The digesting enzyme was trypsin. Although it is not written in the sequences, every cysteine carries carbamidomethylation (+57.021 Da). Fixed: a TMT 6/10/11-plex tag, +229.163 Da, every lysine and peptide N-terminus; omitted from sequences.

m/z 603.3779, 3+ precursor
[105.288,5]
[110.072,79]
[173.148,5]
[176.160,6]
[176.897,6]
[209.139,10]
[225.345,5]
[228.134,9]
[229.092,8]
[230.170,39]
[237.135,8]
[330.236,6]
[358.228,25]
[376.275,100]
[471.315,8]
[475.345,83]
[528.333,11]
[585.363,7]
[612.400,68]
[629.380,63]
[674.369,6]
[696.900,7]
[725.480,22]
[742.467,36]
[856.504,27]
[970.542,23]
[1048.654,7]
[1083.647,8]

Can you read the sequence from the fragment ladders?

The neutral mass of the precursor (m/z 603.3779, 3+) is 1807.112 Da.

We read the y series from the C-terminus, starting from water plus a proton (19.018):
y1 376.275: +357.257 = K(+229.16)
y2 475.345: +99.070 = V
y3 612.400: +137.055 = H
y4 725.480: +113.080 = L/I
Last y ion to whole peptide (MH+): 1082.64 = residues not identified by this step

Take a proton (1.007) as the start and read the b series from the N-terminus:
b1 358.228: +357.221 = Q with the terminal +229.16
b2 471.315: +113.087 = L/I
b3 528.333: +57.018 = G
b4 629.380: +101.047 = T
b5 742.467: +113.087 = L/I
b6 856.504: +114.037 = N
b7 970.542: +114.038 = N

Between the cleavages of b 970.542 and y 725.480, by the precursor mass: 113.10 = L/I

The peptide comes out as QLGTINNLIHVK, calculated mass 1807.109 Da. Caveat: nothing in these steps tells L from I.

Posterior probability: 99%
Matched peaks: y1 376.275 | y2 475.345 | Imm-H 110.072 | y3 612.400 | b4 629.380 | intact tag 230.170 | b5 742.467 | b6 856.504 | b1 358.228 | b7 970.542 | y4 725.480 | b3 528.333 | internal HV-CO 209.139 | internal IN 228.134 | internal HV 237.135 | b8 1083.647 | b2 471.315 | internal NN 229.092 | a1 330.236